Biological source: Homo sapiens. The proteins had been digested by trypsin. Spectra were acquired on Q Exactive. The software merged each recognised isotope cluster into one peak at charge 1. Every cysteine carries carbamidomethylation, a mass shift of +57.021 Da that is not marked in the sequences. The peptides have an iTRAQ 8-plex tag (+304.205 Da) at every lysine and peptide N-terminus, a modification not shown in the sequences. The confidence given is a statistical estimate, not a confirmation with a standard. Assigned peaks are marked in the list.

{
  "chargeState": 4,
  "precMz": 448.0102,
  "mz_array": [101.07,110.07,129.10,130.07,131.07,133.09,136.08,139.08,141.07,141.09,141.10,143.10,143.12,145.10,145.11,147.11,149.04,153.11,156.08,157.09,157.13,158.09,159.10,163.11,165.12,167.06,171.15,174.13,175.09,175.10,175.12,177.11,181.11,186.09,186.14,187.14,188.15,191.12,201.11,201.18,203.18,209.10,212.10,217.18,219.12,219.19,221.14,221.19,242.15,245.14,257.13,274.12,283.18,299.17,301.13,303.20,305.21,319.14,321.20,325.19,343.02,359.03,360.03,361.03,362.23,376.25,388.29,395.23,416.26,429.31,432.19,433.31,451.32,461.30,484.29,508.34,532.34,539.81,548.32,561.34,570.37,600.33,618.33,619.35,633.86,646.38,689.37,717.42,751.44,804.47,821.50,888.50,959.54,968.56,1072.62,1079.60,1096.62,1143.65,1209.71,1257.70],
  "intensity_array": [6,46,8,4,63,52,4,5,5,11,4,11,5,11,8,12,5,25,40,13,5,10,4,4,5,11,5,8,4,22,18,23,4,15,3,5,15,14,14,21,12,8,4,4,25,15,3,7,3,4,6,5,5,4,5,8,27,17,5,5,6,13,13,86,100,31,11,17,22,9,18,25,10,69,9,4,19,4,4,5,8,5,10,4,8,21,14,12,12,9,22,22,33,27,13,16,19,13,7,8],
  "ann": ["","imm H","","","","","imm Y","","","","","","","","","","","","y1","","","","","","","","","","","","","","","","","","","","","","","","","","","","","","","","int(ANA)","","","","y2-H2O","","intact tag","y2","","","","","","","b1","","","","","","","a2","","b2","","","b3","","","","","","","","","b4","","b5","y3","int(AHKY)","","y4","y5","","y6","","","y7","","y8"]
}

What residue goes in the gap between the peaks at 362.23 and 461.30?
The residue mass of valine (V) is 99.07, which matches the gap of 99.07.

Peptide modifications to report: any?
No modification to report.

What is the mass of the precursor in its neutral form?
Multiplying (m/z − 1.00728) by 4 gives a neutral mass of 1788.012 Da.

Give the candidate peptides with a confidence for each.
GVANALAHKYH [confident, 99%]

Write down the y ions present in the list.
y1, y2, y3, y4, y5, y6, y7 and y8.

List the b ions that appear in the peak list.
b1, b2, b3, b4 and b5.